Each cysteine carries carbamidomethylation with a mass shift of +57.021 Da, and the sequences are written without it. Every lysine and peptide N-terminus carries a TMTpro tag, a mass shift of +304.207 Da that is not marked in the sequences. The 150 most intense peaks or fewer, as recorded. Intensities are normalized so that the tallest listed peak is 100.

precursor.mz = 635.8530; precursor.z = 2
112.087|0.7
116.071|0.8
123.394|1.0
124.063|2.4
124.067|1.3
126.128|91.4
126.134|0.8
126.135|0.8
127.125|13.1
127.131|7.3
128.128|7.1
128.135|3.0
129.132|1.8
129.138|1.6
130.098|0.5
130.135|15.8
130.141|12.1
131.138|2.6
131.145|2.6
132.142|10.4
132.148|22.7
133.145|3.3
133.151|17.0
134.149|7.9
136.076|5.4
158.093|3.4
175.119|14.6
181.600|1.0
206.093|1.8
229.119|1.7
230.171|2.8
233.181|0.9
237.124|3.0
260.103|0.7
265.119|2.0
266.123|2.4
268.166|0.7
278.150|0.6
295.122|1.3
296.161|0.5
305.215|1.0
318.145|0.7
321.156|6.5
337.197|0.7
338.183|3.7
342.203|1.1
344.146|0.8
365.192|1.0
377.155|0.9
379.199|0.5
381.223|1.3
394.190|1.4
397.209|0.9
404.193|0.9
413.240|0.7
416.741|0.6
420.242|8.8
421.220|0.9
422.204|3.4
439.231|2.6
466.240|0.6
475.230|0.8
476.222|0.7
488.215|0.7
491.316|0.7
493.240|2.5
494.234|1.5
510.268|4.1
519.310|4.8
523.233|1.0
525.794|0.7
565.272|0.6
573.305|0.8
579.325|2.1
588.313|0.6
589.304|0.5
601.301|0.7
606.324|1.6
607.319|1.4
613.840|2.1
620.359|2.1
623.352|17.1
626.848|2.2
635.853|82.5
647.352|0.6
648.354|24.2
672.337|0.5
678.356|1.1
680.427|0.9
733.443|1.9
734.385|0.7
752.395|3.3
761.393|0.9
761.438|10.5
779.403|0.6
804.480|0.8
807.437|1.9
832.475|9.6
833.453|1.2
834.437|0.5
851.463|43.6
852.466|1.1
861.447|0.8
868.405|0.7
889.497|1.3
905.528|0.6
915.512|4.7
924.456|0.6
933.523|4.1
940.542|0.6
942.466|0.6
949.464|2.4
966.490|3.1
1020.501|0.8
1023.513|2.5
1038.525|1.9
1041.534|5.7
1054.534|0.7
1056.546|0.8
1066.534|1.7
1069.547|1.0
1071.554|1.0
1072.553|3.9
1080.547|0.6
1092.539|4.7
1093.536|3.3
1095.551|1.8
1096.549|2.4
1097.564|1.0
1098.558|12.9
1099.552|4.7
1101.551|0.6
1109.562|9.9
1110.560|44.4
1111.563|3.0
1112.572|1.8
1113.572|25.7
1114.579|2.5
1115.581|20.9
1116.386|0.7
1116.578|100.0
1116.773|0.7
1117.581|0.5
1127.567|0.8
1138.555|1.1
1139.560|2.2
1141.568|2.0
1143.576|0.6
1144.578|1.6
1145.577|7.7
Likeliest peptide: DVEIATYR, 0.99
PTMs: only the fixed ones
Precursor mass error: +2.0 ppm
Backbone bonds with an ion: 7 of 7
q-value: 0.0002
Precursor neutral mass: 1269.691 Da
Cleavage: one end was not made by the enzyme
Peak assignments: 175.119 y1, 338.183 y2, 439.231 y3, 510.268 y4, 623.352 y5, 752.395 y6, 851.463 y7, 420.242 b1, 519.310 b2, 648.354 b3, 761.438 b4, 832.475 b5, 933.523 b6, 158.093 y1-NH3, 321.156 y2-NH3, 421.220 y3-H2O, 422.204 y3-NH3, 493.240 y4-NH3, 606.324 y5-NH3, 734.385 y6-H2O, 833.453 y7-H2O, 834.437 y7-NH3, 915.512 b6-H2O, 491.316 a2, 620.359 a3, 733.443 a4, 804.480 a5, 905.528 a6, 626.848 parent-H2O^2, 635.853 parent^2, 342.203 int(VEI), 413.240 int(VEIA), 112.087 R-NH3 immonium, 136.076 Y immonium, 305.215 tag ion, 126.128 reporter, 126.134 reporter, 126.135 reporter, 127.125 reporter, 127.131 reporter, 128.128 reporter, 128.135 reporter, 129.132 reporter, 129.138 reporter, 130.135 reporter, 130.141 reporter, 131.138 reporter, 131.145 reporter, 132.142 reporter, 132.148 reporter, 133.145 reporter, 133.151 reporter, 134.149 reporter, 852.466 y7+i

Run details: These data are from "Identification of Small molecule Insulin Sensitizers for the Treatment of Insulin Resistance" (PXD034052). The sample derives from Mus musculus. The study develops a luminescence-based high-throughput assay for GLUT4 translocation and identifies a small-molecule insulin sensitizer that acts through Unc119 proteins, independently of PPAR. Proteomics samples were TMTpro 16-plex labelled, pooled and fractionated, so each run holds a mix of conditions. Protease for the digest: trypsin. Fragmentation was carried out by HCD, with Orbitrap Eclipse as the instrument.